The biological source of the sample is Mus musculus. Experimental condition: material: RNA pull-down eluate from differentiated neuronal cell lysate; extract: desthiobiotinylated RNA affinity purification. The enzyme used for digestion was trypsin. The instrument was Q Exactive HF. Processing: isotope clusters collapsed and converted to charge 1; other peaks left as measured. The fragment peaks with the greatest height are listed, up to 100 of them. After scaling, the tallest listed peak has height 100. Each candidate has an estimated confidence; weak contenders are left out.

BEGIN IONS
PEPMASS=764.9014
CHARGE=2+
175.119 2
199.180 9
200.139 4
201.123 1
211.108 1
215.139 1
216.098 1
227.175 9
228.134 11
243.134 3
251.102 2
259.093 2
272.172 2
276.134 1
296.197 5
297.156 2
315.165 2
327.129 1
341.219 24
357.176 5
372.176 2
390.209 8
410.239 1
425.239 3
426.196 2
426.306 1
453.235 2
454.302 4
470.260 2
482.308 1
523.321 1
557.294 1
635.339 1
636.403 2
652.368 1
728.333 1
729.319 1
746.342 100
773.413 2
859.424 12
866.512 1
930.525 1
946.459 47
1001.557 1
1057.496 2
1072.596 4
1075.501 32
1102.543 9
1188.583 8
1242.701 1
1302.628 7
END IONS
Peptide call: LLNLESLPSGDQSR [0.99]
Molecular formula: C64H109N19O24
Calculated monoisotopic mass: 1527.7893 Da
Mass error: -0.7 ppm
Intensity explained: 85%
Bond coverage: 8 of 13
Protein match: ATP-dependent RNA helicase SUPV3L1, mitochondrial (Supv3l1, Q80YD1)
Location: 685-698
Order not shown by the fragments: P8-D11, Q12-S13
Ion assignments: y(1) (175.119), a(2) (199.180), int LN-CO (200.139), int SL (201.123), int LE-CO (215.139), int QS (216.098), b(2) (227.175), int LN (228.134), int LE (243.134), b(3) (341.219), int NLE (357.176), y(3) (390.209), a(4) (426.306), b(4) (454.302), int LNLE (470.260), b(6)-H2O (652.368), y(7)-H2O (728.333), y(7)-NH3 (729.319), y(7) (746.342), y(8) (859.424), y(9) (946.459), y(10)-H2O (1057.496), y(10) (1075.501), y(11) (1188.583), y(12) (1302.628)